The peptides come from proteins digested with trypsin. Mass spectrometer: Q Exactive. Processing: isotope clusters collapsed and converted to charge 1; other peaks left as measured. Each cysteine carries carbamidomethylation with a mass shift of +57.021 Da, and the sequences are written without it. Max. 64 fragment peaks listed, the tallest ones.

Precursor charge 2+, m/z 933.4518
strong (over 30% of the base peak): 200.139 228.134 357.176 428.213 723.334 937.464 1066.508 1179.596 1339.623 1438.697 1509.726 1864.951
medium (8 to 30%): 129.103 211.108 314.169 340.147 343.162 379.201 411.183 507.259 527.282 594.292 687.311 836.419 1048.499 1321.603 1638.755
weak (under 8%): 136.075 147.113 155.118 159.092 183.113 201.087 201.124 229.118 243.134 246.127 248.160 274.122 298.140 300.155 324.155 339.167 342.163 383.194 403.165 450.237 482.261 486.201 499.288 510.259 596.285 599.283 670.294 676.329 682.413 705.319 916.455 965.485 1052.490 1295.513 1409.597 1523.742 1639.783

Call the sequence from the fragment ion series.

For the precursor at m/z 933.4518 in charge state 2+, the neutral mass is 1864.889 Da.

y series, read from the C-terminus, beginning at water plus a proton (19.018):
y1 147.113: +128.095 = K
y2 248.160: +101.047 = T
y3 379.201: +131.041 = M
y4 450.237: +71.036 = A
y5 507.259: +57.022 = G
y6 594.292: +87.033 = S
y7 723.334: +129.042 = E
y8 836.419: +113.085 = L/I
y9 937.464: +101.045 = T
y10 1066.508: +129.044 = E
y11 1179.596: +113.088 = L/I
y12 1339.623: +160.027 = C(+57.02)
y13 1438.697: +99.074 = V
y14 1509.726: +71.029 = A
What is left from the last y ion to MH+: 356.17 = a gap, not read here

b ladder from the N-terminus, baseline proton = 1.007:
b2 228.134: +227.127 = a gap that fits A + R, or L/I + N, or Q + V (order open)
b3 357.176: +129.042 = E
b4 428.213: +71.037 = A
b5 527.282: +99.069 = V
b6 687.311: +160.029 = C(+57.02)

What the steps support is {227.127}EAVCLETLESGAMTK; they leave the rest open. Any L could be I.

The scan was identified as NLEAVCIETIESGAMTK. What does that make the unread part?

NL weighs 227.127, for the gap of 227.127.
Calculated mass 1864.891 Da; observed 1864.889 Da.

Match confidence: 99%
Explained peaks:
| m/z | ion |
|---|---|
| 1339.623 | y12 |
| 228.134 | b2 |
| 200.139 | a2 |
| 428.213 | b4 |
| 1066.508 | y10 |
| 357.176 | b3 |
| 1509.726 | y14 |
| 1438.697 | y13 |
| 723.334 | y7 |
| 1179.596 | y11 |
| 937.464 | y9 |
| 594.292 | y6 |
| 836.419 | y8 |
| 527.282 | b5 |
| 211.108 | b2-NH3 |
| 507.259 | y5 |
| 129.103 | y1-H2O |
| 687.311 | b6 |
| 411.183 | b4-NH3 |
| 340.147 | b3-NH3 |
| 1048.499 | y10-H2O |
| 314.169 | internal-LEA |
| 379.201 | y3 |
| 1321.603 | y12-H2O |
| 147.113 | y1 |
| 248.160 | y2 |
| 499.288 | a5 |
| 201.087 | internal-EA |
| 510.259 | b5-NH3 |
| 246.127 | internal-CI-CO |
| 243.134 | internal-LE |
| 339.167 | b3-H2O |
| 705.319 | y7-H2O |
| 274.122 | internal-CI |
| 403.165 | internal-CIE |
| 450.237 | y4 |
| 300.155 | internal-EAV |